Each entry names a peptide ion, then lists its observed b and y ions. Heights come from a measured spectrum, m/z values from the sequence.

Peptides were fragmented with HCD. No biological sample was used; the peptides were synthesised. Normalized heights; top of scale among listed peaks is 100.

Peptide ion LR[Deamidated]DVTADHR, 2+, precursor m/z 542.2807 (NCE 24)
mz=175.119 int=5 <y1>;
mz=271.176 int=36 <b2>;
mz=312.178 int=40 <y2>;
mz=386.203 int=14 <b3>;
mz=407.196 int=9 <y7 2+>;
mz=427.205 int=7 <y3>;
mz=485.272 int=7 <b4>;
mz=485.739 int=17 <y8 2+>;
mz=498.242 int=14 <y4>;
mz=599.290 int=37 <y5>;
mz=698.358 int=18 <y6>;
mz=772.384 int=6 <b7>;
mz=813.385 int=100 <y7>;
mz=970.470 int=2 <y8>

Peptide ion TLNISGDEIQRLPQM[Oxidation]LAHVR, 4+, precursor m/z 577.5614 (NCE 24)
mz=215.139 int=42 <b2>;
mz=329.182 int=23 <b3>;
mz=411.246 int=3 <y3>;
mz=442.266 int=7 <b4>;
mz=482.283 int=3 <y4>;
mz=484.261 int=9 <y8 2+>;
mz=493.286 int=1 <y12 3+>;
mz=529.298 int=2 <b5>;
mz=536.300 int=2 <y13 3+>;
mz=540.803 int=2 <y9 2+>;
mz=574.642 int=2 <y14 3+>;
mz=593.649 int=22 <y15 3+>;
mz=595.367 int=2 <y5>;
mz=618.853 int=6 <y10 2+>;
mz=622.660 int=92 <y16 3+>;
mz=660.355 int=40 <y17 3+>;
mz=682.883 int=15 <y11 2+>;
mz=698.369 int=100 <y18 3+>;
mz=736.064 int=2 <y19 3+>;
mz=739.425 int=8 <y12 2+>;
mz=742.403 int=2 <y6>;
mz=803.946 int=6 <y13 2+>;
mz=861.459 int=3 <y14 2+>;
mz=889.970 int=15 <y15 2+>;
mz=933.486 int=68 <y16 2+>;
mz=967.514 int=4 <y8>

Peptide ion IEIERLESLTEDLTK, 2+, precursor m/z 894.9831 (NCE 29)
mz=147.113 int=41 <y1>;
mz=243.134 int=16 <b2>;
mz=248.160 int=100 <y2>;
mz=361.245 int=48 <y3>;
mz=476.271 int=30 <y4>;
mz=641.362 int=14 <b5>;
mz=652.856 int=12 <y11 2+>;
mz=706.362 int=16 <y6>;
mz=714.864 int=15 <b12 2+>;
mz=773.920 int=37 <y13 2+>;
mz=883.488 int=28 <b7>;
mz=906.478 int=15 <y8>;
mz=970.520 int=13 <b8>;
mz=1083.604 int=37 <b9>;
mz=1148.604 int=10 <y10>;
mz=1184.652 int=14 <b10>;
mz=1313.695 int=16 <b11>;
mz=1428.722 int=90 <b12>;
mz=1541.806 int=42 <b13>

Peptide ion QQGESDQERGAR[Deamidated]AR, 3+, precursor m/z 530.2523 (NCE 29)
mz=175.119 int=2 <y1>;
mz=257.124 int=4 <b2>;
mz=344.204 int=4 <y6 2+>;
mz=408.725 int=5 <y7 2+>;
mz=472.755 int=20 <y8 2+>;
mz=530.268 int=25 <y9 2+>;
mz=531.300 int=3 <y5>;
mz=573.784 int=68 <y10 2+>;
mz=638.305 int=11 <y11 2+>;
mz=666.816 int=100 <y12 2+>;
mz=730.845 int=6 <y13 2+>

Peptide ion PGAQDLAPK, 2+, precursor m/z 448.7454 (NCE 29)
mz=147.113 int=14 <y1>;
mz=155.081 int=19 <b2>;
mz=226.119 int=11 <b3>;
mz=244.166 int=100 <y2>;
mz=315.203 int=17 <y3>;
mz=354.177 int=16 <b4>;
mz=428.287 int=16 <y4>;
mz=469.204 int=32 <b5>;
mz=543.314 int=8 <y5>;
mz=582.288 int=9 <b6>;
mz=653.325 int=18 <b7>;
mz=671.372 int=11 <y6>;
mz=742.409 int=19 <y7>;
mz=799.431 int=67 <y8>

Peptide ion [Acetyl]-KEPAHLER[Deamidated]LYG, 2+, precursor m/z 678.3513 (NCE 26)
mz=171.113 int=20 <b1>;
mz=239.103 int=100 <y2>;
mz=300.155 int=32 <b2>;
mz=352.187 int=18 <y3>;
mz=468.245 int=10 <b4>;
mz=502.762 int=42 <b8 2+>;
mz=509.272 int=3 <y4>;
mz=559.304 int=80 <b9 2+>;
mz=605.304 int=20 <b5>;
mz=638.314 int=3 <y5>;
mz=640.835 int=36 <b10 2+>;
mz=718.388 int=18 <b6>;
mz=847.431 int=17 <b7>;
mz=888.457 int=11 <y7>;
mz=1004.516 int=18 <b8>;
mz=1056.547 int=26 <y9>;
mz=1117.600 int=51 <b9>;
mz=1185.590 int=7 <y10>

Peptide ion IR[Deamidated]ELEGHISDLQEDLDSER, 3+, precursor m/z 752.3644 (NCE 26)
mz=175.119 int=4 <y1>;
mz=271.176 int=37 <b2>;
mz=391.194 int=11 <y3>;
mz=400.219 int=4 <b3>;
mz=418.717 int=20 <b7 2+>;
mz=475.259 int=12 <b8 2+>;
mz=506.221 int=19 <y4>;
mz=576.288 int=19 <b10 2+>;
mz=619.305 int=19 <y5>;
mz=632.830 int=14 <b11 2+>;
mz=696.859 int=18 <b12 2+>;
mz=710.334 int=3 <y12 2+>;
mz=734.332 int=36 <y6>;
mz=761.381 int=5 <b13 2+>;
mz=807.374 int=17 <y14 2+>;
mz=818.894 int=8 <b14 2+>;
mz=863.374 int=58 <y7>;
mz=871.895 int=17 <y15 2+>;
mz=928.437 int=24 <y16 2+>;
mz=991.433 int=19 <y8>;
mz=992.958 int=100 <y17 2+>;
mz=1071.501 int=11 <y18 2+>;
mz=1104.517 int=9 <y9>;
mz=1219.544 int=5 <y10>;
mz=1264.653 int=4 <b11>;
mz=1306.576 int=14 <y11>

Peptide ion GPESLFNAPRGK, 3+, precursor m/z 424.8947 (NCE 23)
mz=155.081 int=47 <b2>;
mz=204.134 int=1 <y2>;
mz=229.148 int=4 <y4 2+>;
mz=264.666 int=4 <y5 2+>;
mz=284.124 int=15 <b3>;
mz=321.688 int=8 <y6 2+>;
mz=360.235 int=1 <y3>;
mz=371.156 int=4 <b4>;
mz=395.222 int=45 <y7 2+>;
mz=451.764 int=26 <y8 2+>;
mz=457.288 int=45 <y4>;
mz=484.240 int=5 <b5>;
mz=495.280 int=87 <y9 2+>;
mz=528.325 int=22 <y5>;
mz=559.801 int=100 <y10 2+>;
mz=608.328 int=3 <y11 2+>;
mz=631.309 int=2 <b6>;
mz=642.368 int=30 <y6>;
mz=745.352 int=2 <b7>;
mz=789.437 int=15 <y7>;
mz=902.521 int=1 <y8>

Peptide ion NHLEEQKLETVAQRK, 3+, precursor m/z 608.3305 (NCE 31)
mz=147.113 int=6 <y1>;
mz=252.109 int=86 <b2>;
mz=351.716 int=4 <y6 2+>;
mz=365.193 int=25 <b3>;
mz=431.272 int=5 <y3>;
mz=440.220 int=4 <b7 2+>;
mz=472.780 int=10 <y8 2+>;
mz=494.236 int=12 <b4>;
mz=496.762 int=22 <b8 2+>;
mz=502.310 int=38 <y4>;
mz=536.827 int=4 <y9 2+>;
mz=561.283 int=10 <b9 2+>;
mz=600.857 int=13 <y10 2+>;
mz=601.378 int=27 <y5>;
mz=623.278 int=19 <b5>;
mz=665.378 int=9 <y11 2+>;
mz=702.426 int=46 <y6>;
mz=729.899 int=44 <y12 2+>;
mz=751.337 int=24 <b6>;
mz=786.441 int=100 <y13 2+>;
mz=831.468 int=56 <y7>;
mz=879.432 int=6 <b7>;
mz=944.552 int=37 <y8>